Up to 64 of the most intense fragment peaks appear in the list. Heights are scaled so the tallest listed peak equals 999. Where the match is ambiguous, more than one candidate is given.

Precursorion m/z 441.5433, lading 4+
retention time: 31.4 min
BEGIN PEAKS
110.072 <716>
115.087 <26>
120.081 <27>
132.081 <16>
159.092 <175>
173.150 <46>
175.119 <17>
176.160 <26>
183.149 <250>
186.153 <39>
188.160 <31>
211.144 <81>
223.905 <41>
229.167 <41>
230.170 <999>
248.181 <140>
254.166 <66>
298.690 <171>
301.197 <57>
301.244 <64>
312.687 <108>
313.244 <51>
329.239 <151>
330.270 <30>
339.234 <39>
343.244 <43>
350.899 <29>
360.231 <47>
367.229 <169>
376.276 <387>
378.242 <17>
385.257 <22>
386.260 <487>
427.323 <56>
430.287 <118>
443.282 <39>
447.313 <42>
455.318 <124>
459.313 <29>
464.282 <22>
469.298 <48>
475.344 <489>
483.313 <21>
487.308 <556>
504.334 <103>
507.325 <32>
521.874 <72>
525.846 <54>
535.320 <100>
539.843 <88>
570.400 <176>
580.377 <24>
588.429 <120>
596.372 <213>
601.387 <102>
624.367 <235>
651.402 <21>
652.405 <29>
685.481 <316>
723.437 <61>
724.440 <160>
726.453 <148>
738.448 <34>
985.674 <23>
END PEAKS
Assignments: 376.28 [y1 +K[+229.1629]], 475.34 [y2 +V], 588.43 [y3 +I], 685.48 [y4 +P], 343.24 [y4++], 521.87 [y5++ +K[+229.1629]], 570.40 [y6++ +P], 329.24 [b1 +[+229.1629]-V], 430.29 [b2 +T], 487.31 [b3 +G], 624.37 [b4 +H], 312.69 [b4++], 539.84 [b6++ +PK[+229.1629]], 360.23 [b6+++], 469.30 [b3-H2O], 301.24 [a1], 459.31 [a3], 596.37 [a4], 183.15 [internal-PI-CO], 211.14 [internal-PI], 427.32 [internal-PK[+229.1629]-CO], 455.32 [internal-PK[+229.1629]], 110.07 [Imm-H], 230.17 [whole tag]
Sequence: [+229.1629]-VTGHPK[+229.1629]PIVK[+229.1629] (confidence 99%)
PTMs: a TMT 6/10/11-plex tag on the N-terminus, a TMT 6/10/11-plex tag on K6 and a TMT 6/10/11-plex tag on K10
Error: +0.2 ppm
Cleavages seen: 9 of 9
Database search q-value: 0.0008
Residues whose order the peaks leave open: none

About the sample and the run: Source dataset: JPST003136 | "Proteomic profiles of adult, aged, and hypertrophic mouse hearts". Organism: Mus musculus. The sample: strain: C57BL/6J; material: heart left ventricle. The proteins underwent trypsin digestion. MS/MS on Q Exactive, fragmentation by HCD.